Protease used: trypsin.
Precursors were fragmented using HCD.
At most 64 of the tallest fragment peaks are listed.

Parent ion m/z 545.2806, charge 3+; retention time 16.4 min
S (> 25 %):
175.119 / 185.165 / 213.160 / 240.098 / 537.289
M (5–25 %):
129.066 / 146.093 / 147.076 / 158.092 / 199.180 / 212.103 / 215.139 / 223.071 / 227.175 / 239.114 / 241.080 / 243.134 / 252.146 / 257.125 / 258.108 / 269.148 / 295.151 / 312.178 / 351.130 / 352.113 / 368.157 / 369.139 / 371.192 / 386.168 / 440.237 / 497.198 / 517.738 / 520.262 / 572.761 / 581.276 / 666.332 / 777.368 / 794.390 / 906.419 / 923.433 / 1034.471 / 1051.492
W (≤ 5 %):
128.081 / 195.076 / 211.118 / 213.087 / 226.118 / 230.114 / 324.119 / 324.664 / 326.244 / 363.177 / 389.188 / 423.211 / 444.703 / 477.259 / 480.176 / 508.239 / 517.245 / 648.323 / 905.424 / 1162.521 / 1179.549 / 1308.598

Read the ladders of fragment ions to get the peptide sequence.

Neutral mass 1632.820 Da (precursor m/z 545.2806, 3+).

Reading from the C-terminal end, the y series starts at water plus a proton (19.018):
y1 175.119: +156.101 = R
y2 312.178: +137.059 = H
y3 440.237: +128.059 = Q
y4 537.289: +97.052 = P
y5 666.332: +129.043 = E
y6 794.390: +128.058 = Q
y7 923.433: +129.043 = E
y8 1051.492: +128.059 = Q
y9 1179.549: +128.057 = Q
y10 1308.598: +129.049 = E
Interval from the last y ion to the full peptide (MH+): 325.23 = residues left unassigned

b ions in order from the N-terminus, measured from a proton (1.007):
b2 213.160: +212.153 = possibly L/I + V (order not shown)
b3 326.244: +113.084 = L/I

Together the steps give <gap 212.153>LEQQEQEPQHR, with each open stretch written as its mass. Read L as L or I.

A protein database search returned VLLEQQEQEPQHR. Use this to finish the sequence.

VL accounts for the 212.153 gap (calc. 212.152).
Whole peptide: calculated 1632.822 Da, measured 1632.820.

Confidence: secure, 99%
What each peak is: y1-NH3 (158.092), y1 (175.119), a2 (185.165), LL-CO internal (199.180), b2 (213.160), LE-CO internal (215.139), PQ internal (226.118), LL internal (227.175), EQ-CO internal (230.114), EQ-H2O internal (240.098), LE internal (243.134), QQ internal (257.125), EQ internal (258.108), y4++ (269.148), y2-NH3 (295.151), y2 (312.178), y5-H2O++ (324.664), b3 (326.244), PQH internal (363.177), EQQ-H2O internal (368.157), LEQ internal (371.192), EQQ internal (386.168), y6-NH3++ (389.188), y3-NH3 (423.211), y3 (440.237), y8-H2O++ (517.245), y8-NH3++ (517.738), y4-NH3 (520.262), y4 (537.289), y9-H2O++ (581.276), y5-H2O (648.323), y5 (666.332), y6-NH3 (777.368), y6 (794.390), y7-H2O (905.424), y7 (923.433), y8-NH3 (1034.471), y8 (1051.492), y9-NH3 (1162.521), y9 (1179.549), y10 (1308.598)